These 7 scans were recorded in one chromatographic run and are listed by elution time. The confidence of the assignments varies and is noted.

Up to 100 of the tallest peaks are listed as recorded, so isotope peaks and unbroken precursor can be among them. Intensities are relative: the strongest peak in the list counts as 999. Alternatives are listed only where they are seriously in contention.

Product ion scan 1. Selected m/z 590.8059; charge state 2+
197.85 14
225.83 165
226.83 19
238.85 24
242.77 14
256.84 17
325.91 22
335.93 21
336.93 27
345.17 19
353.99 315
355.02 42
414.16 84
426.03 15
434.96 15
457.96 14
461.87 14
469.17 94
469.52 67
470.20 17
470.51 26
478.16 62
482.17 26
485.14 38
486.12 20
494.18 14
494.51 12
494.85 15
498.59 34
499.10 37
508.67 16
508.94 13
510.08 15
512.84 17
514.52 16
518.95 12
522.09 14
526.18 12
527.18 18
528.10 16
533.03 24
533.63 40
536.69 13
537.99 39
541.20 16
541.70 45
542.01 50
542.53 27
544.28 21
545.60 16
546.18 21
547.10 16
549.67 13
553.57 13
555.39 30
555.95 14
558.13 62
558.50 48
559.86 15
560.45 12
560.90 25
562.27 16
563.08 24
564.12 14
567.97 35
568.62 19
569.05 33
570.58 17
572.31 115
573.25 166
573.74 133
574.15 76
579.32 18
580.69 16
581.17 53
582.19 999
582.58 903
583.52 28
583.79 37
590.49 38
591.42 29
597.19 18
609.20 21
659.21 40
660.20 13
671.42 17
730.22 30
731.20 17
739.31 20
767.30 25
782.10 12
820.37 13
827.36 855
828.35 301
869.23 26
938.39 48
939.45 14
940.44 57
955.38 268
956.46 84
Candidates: {"PQQPASSAPAAR": 0.99}
Fragment annotation:
b2	225.83
b3-NH3	336.93
b3	353.99
b3 M+1	355.02
y4	414.16
y10-H2O^2	469.17
y5	485.14
y6	572.31
prec-H2O^2	582.19
prec-NH3^2	582.58
b6	609.20
y7	659.21
y7 M+1	660.20
y8	730.22
y8 M+1	731.20
b8	767.30
y9	827.36
y9 M+1	828.35
y10-NH3	938.39
y10-NH3 M+1	939.45
y10	955.38
y10 M+1	956.46

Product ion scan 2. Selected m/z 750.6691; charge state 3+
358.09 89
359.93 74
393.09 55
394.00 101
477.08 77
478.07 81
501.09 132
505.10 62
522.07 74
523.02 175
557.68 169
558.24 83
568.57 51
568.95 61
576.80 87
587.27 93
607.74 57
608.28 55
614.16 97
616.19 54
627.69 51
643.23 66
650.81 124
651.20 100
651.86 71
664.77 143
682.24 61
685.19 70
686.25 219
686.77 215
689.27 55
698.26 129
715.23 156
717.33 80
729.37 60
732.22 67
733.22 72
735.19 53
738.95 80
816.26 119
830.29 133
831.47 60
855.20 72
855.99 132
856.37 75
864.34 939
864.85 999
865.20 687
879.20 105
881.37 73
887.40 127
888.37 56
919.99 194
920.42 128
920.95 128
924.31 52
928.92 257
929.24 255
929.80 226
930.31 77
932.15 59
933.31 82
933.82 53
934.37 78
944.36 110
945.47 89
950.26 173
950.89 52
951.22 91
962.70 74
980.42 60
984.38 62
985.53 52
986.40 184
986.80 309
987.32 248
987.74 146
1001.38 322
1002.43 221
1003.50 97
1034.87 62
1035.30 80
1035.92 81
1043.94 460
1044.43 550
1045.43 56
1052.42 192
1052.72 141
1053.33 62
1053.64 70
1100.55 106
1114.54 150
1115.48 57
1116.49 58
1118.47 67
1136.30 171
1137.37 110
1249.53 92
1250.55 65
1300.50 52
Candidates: {"YN[+0.9840]DEPC[+57.0215]VAWLGNDGAGHFVK": 0.98}
Fragment annotation:
y7^2	358.09
y3	393.09
b3	394.00
y10^2	501.09
b4-H2O	505.10
b4	523.02
y11^2	557.68
y16^3	576.80
y5	587.27
b10-H2O^2	616.19
y12^2	650.81
y13^2	686.25
y7-NH3	698.26
y7	715.23
y15^2	816.26
y8	830.29
y8 M+1	831.47
y16^2	864.85
b7	879.20
y17^2	928.92
y9	944.36
b8	950.26
y10-NH3	984.38
y18^2	986.80
y10	1001.38
y10 M+1	1002.43
y19^2	1044.43
b19^2	1052.42
y11	1114.54
y11 M+1	1115.48
b9	1136.30
b9 M+1	1137.37
b10	1249.53
b10 M+1	1250.55
y12	1300.50

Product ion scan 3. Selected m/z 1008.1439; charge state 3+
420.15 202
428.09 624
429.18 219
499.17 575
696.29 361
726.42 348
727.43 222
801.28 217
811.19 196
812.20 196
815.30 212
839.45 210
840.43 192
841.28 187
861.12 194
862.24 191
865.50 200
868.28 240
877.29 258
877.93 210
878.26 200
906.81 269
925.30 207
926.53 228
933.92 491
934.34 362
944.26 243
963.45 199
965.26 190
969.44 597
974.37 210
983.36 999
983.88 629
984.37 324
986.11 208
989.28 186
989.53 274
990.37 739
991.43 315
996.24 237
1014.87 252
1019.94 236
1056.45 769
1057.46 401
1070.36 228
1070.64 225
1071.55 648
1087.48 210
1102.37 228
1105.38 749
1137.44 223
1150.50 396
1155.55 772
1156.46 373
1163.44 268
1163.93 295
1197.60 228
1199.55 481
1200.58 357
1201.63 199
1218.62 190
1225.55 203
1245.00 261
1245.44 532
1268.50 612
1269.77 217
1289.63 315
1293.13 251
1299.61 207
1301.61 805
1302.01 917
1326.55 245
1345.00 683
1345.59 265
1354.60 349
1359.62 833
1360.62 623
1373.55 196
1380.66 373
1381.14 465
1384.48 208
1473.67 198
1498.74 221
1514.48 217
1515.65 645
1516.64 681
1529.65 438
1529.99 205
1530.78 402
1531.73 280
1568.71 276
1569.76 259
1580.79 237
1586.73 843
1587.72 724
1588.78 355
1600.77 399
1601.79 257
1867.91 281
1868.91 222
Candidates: {"FHYSDYGIPDEQTTVIVSSDAYLSASR with an M+1 precursor": 0.98}
Fragment annotation:
y4	420.15
y6	696.29
b15^2	877.29
b16^2	933.92
y9	969.44
b8	983.36
b17^2	983.88
y19^2	1019.94
y10	1056.45
y10 M+1	1057.46
b19^2	1070.36
y21^2	1105.38
y11	1155.55
y11 M+1	1156.46
b21^2	1163.93
b22^2	1245.44
y12	1268.50
b23^2	1302.01
b24^2	1345.00
b25^2	1380.66

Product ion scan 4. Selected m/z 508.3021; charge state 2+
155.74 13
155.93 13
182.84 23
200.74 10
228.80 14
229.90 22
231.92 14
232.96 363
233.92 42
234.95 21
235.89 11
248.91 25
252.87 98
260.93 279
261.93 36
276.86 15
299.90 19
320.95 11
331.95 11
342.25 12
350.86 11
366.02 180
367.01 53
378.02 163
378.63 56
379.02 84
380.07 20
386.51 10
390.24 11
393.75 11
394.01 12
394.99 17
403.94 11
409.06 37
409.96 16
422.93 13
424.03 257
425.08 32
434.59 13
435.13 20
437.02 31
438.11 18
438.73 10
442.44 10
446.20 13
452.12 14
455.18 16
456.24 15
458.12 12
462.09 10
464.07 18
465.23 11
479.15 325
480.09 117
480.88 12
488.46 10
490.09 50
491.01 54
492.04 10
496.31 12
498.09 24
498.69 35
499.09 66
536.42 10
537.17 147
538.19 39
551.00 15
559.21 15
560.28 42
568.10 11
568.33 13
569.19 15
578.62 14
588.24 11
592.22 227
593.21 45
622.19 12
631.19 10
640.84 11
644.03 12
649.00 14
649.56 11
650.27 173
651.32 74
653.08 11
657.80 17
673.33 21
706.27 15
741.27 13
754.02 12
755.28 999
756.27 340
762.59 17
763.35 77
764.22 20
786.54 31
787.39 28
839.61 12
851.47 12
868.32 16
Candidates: {"FIYIILPH": 0.99}
Fragment annotation:
a2	232.96
y2	252.87
b2	260.93
y3	366.02
y3 M+1	367.01
y6^2	378.02
b3	424.03
b3 M+1	425.08
y4	479.15
y4 M+1	480.09
b4	537.17
b4 M+1	538.19
y5	592.22
y5 M+1	593.21
b5	650.27
b5 M+1	651.32
y6	755.28
y6 M+1	756.27
b6	763.35
b6 M+1	764.22

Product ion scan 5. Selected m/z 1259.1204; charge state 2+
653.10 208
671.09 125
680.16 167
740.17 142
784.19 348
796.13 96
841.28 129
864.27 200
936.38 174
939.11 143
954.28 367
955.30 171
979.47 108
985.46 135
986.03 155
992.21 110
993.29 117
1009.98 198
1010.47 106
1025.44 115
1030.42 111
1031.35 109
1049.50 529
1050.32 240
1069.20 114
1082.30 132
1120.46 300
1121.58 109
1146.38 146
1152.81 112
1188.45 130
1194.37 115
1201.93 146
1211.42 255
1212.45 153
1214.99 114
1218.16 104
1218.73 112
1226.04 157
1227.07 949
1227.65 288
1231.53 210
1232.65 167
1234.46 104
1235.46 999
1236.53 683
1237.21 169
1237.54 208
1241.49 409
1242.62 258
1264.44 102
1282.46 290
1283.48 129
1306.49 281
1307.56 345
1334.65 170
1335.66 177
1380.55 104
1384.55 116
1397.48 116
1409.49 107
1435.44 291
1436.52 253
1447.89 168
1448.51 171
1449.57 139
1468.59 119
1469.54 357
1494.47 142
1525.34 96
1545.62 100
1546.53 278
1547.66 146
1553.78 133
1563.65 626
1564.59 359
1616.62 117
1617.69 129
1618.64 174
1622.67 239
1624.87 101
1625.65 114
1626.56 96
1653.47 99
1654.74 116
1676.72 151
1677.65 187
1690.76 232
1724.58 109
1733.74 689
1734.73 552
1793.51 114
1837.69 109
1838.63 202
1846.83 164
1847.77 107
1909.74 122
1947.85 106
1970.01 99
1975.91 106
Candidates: {"DPDLTELGIQEAN[+0.9840]AGGAALAEYGIK": 0.99}
Fragment annotation:
b6-H2O	653.10
b6	671.09
y6	680.16
b7	784.19
b8	841.28
y8	864.27
b9-H2O	936.38
b9	954.28
b9 M+1	955.30
y11	1049.50
y11 M+1	1050.32
b10	1082.30
y12	1120.46
y12 M+1	1121.58
b11-NH3	1194.37
b11	1211.42
b11 M+1	1212.45
y13	1235.46
y13 M+1	1236.53
b12-H2O	1264.44
b12	1282.46
b12 M+1	1283.48
y14	1306.49
b13	1397.48
y15	1435.44
y15 M+1	1436.52
b14	1468.59
y16-H2O	1545.62
y16	1563.65
y16 M+1	1564.59
a17	1625.65
y17	1676.72
y17 M+1	1677.65
b18	1724.58
y18	1733.74
y18 M+1	1734.73
b19	1837.69
y19	1846.83
y19 M+1	1847.77
y20	1975.91

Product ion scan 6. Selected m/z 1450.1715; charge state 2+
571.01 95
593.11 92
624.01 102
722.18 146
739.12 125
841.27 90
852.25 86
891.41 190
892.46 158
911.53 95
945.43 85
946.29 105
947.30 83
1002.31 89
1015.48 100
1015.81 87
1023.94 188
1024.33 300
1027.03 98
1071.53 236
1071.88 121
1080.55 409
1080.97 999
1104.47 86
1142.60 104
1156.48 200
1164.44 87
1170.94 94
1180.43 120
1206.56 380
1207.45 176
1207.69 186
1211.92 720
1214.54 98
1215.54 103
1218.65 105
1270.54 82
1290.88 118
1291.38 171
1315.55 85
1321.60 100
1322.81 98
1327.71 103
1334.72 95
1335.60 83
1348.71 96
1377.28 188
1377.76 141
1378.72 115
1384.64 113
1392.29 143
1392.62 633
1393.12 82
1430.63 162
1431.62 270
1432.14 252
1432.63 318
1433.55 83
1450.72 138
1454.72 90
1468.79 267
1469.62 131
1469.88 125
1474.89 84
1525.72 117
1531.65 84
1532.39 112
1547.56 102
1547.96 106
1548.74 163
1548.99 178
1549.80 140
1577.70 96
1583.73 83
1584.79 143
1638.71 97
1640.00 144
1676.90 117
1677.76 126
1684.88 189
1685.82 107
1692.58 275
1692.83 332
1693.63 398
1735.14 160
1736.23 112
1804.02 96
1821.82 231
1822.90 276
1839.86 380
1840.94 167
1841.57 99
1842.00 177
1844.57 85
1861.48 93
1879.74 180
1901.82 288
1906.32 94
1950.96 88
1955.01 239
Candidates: {"DFVDFDIPGAHTDFDSVEGLQAIFDK with an M+1 precursor": 0.70, "DFVDFDIPGAHTDFDSVEGLQ[+0.9840]AIFDK": 0.05}
Deamidation and a 13C precursor both add about 1 Da.
Fragment annotation (first sequence):
y5	593.11
b6	739.12
b7	852.25
y8	891.41
y16^2	911.53
y19^2	1024.33
y20^2	1080.97
y11	1206.56
y11 M+1	1207.45
y22^2	1211.92
b11	1214.54
b12	1315.55
y12	1321.60
y25^2	1392.62
b13	1430.63
y13	1468.79
y13 M+1	1469.62
b14	1577.70
y14	1583.73
y15	1684.88
y15 M+1	1685.82
b15	1692.83
b15 M+1	1693.63
y16	1821.82
y16 M+1	1822.90

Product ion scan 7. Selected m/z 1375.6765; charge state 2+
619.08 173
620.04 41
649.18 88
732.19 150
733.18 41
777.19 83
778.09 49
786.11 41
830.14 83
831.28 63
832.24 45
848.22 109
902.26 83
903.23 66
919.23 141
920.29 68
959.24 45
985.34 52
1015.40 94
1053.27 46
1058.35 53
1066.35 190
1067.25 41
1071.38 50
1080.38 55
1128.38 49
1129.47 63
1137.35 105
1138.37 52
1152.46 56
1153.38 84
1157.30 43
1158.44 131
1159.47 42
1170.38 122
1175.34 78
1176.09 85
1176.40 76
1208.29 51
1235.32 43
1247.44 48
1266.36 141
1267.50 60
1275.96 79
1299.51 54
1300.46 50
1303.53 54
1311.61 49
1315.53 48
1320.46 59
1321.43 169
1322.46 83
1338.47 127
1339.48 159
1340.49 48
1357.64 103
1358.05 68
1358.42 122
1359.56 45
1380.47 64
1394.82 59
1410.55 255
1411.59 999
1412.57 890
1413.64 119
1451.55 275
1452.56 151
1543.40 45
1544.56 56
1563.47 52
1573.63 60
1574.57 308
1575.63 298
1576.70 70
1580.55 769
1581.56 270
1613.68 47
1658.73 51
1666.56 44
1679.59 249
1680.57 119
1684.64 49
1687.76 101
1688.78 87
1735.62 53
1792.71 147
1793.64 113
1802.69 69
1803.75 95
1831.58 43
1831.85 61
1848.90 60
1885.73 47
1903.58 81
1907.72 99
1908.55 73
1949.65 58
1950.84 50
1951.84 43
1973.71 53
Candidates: {"AGWSVNDLN[+0.9840]LVEANEAFAAQAC[+57.0215]AVTK": 0.55, "AGWSVN[+0.9840]DLNLVEANEAFAAQAC[+57.0215]AVTK": 0.30}
Fragment annotation (first sequence):
y6	649.18
y7	777.19
y7 M+1	778.09
y8	848.22
y9-NH3	902.26
y9	919.23
y9 M+1	920.29
b10-H2O	1053.27
y10	1066.35
y10 M+1	1067.25
b10	1071.38
y11	1137.35
y11 M+1	1138.37
b11-H2O	1152.46
b11-NH3	1153.38
b11	1170.38
y12	1266.36
y12 M+1	1267.50
b12	1299.51
b12 M+1	1300.46
y24^2	1311.61
y13	1380.47
y14	1451.55
y14 M+1	1452.56
y15-NH3	1563.47
y15	1580.55
y15 M+1	1581.56
b15	1613.68
b16-H2O	1666.56
y16	1679.59
y16 M+1	1680.57
b16	1684.64
y17	1792.71
y17 M+1	1793.64
b17	1831.58
b18-NH3	1885.73
y18	1907.72
y18 M+1	1908.55
b19	1973.71

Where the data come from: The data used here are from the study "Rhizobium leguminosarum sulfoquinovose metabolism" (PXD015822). Material from Rhizobium cf. leguminosarum was analysed. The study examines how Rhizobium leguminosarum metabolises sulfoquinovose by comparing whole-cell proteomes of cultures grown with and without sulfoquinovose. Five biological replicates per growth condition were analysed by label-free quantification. Recorded for this sample: material: whole cell lysate; treatment: sulfoquinovose. Enzyme used for proteolysis: trypsin. The instrument was LTQ Orbitrap Elite, and the fragmentation method was CID. Fragment masses are of low resolution, good to about 0.5 m/z.